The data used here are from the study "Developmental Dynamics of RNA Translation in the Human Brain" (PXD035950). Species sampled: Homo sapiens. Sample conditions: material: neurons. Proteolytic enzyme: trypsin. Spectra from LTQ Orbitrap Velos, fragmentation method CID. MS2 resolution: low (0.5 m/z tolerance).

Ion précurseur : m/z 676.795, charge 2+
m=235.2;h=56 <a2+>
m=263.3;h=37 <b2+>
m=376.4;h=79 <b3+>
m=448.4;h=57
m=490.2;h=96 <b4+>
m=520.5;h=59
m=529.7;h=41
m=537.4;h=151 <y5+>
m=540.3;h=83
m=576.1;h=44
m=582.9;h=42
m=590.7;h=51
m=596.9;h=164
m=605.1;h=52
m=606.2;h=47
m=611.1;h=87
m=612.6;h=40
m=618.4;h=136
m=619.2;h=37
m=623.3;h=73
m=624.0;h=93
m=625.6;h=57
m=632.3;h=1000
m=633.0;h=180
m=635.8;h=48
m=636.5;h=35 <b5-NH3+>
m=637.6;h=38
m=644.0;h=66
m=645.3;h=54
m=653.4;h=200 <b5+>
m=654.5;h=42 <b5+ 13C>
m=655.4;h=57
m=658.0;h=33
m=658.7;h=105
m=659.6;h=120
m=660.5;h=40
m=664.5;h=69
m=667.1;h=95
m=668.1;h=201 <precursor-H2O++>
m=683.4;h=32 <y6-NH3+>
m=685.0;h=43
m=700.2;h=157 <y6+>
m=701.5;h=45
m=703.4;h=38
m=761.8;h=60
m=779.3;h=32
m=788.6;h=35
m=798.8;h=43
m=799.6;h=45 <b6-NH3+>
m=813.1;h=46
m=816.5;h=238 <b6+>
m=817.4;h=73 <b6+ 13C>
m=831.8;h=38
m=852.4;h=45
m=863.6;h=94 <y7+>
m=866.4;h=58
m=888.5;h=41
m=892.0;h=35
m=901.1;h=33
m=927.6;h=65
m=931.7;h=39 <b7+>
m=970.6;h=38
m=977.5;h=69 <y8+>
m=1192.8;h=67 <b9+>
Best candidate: VYINYYDM[+15.9949]NAA (very strong, 99%)
Mods: oxidation on M8
Chemical formula: C61H85N13O20S
Calculated mass: 1351.5755 Da
Explained intensity: 31%
Cleavages seen: 7 of 10
From protein: Macrophage migration inhibitory factor (MIF, P14174)
Neutral mass: 1351.575 Da
Specificity: one end was not made by the enzyme
Order not fixed by the main ion series: V1-Y2, M8-N9